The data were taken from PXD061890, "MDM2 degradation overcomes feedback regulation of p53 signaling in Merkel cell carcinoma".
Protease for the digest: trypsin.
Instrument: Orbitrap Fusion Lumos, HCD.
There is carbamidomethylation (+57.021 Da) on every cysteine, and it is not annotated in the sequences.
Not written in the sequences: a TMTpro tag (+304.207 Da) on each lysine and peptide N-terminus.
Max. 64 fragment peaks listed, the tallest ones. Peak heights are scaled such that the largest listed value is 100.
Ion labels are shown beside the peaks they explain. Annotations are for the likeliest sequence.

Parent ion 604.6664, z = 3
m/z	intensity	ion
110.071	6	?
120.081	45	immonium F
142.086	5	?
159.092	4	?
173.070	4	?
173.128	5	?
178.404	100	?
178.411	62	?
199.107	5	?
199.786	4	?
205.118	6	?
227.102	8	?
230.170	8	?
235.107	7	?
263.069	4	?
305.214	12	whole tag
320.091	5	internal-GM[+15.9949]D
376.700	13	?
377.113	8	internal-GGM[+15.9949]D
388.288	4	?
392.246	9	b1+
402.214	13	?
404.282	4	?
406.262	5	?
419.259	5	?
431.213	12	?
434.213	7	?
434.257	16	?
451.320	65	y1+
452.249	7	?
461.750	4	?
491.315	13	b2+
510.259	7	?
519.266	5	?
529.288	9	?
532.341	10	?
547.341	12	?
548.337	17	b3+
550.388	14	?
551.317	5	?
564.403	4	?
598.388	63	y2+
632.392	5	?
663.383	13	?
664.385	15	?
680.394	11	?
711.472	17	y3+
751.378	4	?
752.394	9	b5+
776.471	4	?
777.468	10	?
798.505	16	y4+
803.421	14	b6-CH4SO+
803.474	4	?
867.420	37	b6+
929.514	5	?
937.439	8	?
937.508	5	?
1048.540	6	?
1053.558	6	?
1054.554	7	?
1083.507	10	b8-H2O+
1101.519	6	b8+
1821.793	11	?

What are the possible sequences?
SVGGM[+15.9949]DFSLFK
How sure: 0.99

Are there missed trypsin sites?
The peptide contains none.

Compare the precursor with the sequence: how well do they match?
-0.6 ppm, based on a calculated m/z of 604.6668.

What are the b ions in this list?
b1, b2, b3, b5, b6 and b8.